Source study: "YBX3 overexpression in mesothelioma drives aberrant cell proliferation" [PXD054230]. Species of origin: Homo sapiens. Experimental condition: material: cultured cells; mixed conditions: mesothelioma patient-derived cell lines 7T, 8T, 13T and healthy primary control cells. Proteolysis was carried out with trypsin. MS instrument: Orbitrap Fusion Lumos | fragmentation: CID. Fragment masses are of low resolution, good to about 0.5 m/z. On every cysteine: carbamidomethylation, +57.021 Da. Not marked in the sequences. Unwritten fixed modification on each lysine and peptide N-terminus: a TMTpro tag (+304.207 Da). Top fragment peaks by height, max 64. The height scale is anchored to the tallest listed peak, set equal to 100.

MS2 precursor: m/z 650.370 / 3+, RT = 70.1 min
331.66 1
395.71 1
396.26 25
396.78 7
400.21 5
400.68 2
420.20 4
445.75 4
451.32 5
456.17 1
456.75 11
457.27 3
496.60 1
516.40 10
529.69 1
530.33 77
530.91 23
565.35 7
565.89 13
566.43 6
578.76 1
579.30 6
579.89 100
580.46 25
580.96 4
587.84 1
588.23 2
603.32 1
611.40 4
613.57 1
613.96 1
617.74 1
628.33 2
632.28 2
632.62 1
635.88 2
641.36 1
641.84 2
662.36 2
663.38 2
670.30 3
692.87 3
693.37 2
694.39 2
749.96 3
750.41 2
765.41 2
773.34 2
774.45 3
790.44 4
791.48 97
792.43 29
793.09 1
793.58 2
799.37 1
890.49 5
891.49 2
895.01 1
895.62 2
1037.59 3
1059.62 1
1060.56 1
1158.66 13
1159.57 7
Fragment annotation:
- y1, 451.32
- y2, 565.35
- y3, 694.39
- y4, 791.48
- y4++, 396.26
- y5, 890.49
- y5++, 445.75
- y6, 1037.59
- y10++, 765.41
- b1, 420.20
- b3, 670.30
- b4++, 400.21
- b5++, 456.75
- b6++, 530.33
- b7, 1158.66
- b7++, 579.89
- b8++, 628.33
- b9++, 692.87
- b10++, 749.96
- y4-H2O, 773.34
- y4-NH3, 774.45
- y4 M+1, 792.43
- y5 M+1, 891.49
- b7 M+1, 1159.57
Peptide call: DIHELFVPENK
Reliability: very strong, 99%
Next best: nothing close
Chemical formula: C77[13C]14H143N17[15N]4O25; Calculated mass: 1948.0915 Da; Bonds covered: 9 of 10; Neutral mass: 1948.088 Da; Order not fixed by the main ion series: I2-H3